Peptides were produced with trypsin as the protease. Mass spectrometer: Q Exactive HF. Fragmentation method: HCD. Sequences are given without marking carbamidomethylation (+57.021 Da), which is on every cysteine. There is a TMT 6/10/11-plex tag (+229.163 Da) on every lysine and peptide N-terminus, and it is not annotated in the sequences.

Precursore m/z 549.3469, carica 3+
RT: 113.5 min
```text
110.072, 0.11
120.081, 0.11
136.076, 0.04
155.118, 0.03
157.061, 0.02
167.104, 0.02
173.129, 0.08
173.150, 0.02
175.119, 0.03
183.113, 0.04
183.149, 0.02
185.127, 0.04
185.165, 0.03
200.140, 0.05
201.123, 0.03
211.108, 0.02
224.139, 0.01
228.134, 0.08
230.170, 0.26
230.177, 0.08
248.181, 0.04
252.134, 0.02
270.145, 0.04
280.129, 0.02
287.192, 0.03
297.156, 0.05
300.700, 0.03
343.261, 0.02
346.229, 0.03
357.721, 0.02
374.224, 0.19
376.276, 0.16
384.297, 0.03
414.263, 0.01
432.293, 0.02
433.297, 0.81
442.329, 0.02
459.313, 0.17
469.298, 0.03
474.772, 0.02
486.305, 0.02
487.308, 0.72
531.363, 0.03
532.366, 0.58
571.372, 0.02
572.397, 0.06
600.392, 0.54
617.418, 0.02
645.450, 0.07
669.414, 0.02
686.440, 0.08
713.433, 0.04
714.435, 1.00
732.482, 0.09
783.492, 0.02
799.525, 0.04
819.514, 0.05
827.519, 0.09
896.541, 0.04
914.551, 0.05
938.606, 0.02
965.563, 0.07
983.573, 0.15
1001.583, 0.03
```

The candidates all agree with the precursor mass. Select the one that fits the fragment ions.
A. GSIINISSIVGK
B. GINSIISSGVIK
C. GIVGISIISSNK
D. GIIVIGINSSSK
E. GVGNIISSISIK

GSIINISSIVGK (A).

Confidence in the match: 99%
Peak assignments:
ion	m/z
y1	376.276
y2	433.297
y3	532.366
y4	645.450
y5	732.482
y6	819.514
b1	287.192
b2	374.224
b3	487.308
b4	600.392
b5	714.435
b6	827.519
b7	914.551
b8	1001.583
b3-H2O	469.298
b7-H2O	896.541
b8-H2O	983.573
a2	346.229
a3	459.313
a4	572.397
a5	686.440
a6	799.525
SI-CO internal	173.129
SI-H2O internal	183.113
IN-CO internal	200.140
SI internal	201.123
IN internal	228.134
whole tag	230.170